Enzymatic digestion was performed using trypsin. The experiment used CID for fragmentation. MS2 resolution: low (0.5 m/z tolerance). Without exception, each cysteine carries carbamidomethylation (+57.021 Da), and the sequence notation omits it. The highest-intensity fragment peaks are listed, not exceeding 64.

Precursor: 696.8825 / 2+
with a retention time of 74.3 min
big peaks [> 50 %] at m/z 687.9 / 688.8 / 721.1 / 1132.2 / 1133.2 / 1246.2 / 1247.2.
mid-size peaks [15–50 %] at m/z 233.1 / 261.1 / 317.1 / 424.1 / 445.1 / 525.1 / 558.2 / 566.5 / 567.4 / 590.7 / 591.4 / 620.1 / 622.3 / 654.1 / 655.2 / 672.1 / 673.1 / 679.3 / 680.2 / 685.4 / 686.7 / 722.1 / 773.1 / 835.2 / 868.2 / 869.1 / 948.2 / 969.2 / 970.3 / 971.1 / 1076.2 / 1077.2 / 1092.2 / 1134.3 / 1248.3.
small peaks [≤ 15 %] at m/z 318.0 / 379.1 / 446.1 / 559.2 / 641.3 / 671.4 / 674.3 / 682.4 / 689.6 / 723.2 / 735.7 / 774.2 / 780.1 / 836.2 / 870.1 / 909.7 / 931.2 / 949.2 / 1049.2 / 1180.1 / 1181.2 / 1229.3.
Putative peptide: LFYTFYLQGIK (99%)
Modified residues: none
Chemical formula: C71H101N13O16
Matched intensity: 53%
Cleavages seen: 8 of 10
Neutral mass: 1391.750 Da
Order taken from the database: L1-F2, G9-I10
Assignments: 687.9: precursor-H2O 2+, 1246.2: b10, 1132.2: y9, 1247.2: b10 iso1, 721.1: y6, 868.2: y7, 558.2: y5, 969.2: y8, 261.1: b2, 566.5: y9 2+, 722.1: y6 iso1, 672.1: b5, 869.1: y7 iso1, 233.1: a2, 317.1: y3, 525.1: b4, 445.1: y4, 654.1: b5-H2O, 1076.2: b8, 835.2: b6, 1077.2: b8 iso1, 424.1: b3, 948.2: b7, 559.2: y5 iso1, 949.2: b7 iso1, 836.2: b6 iso1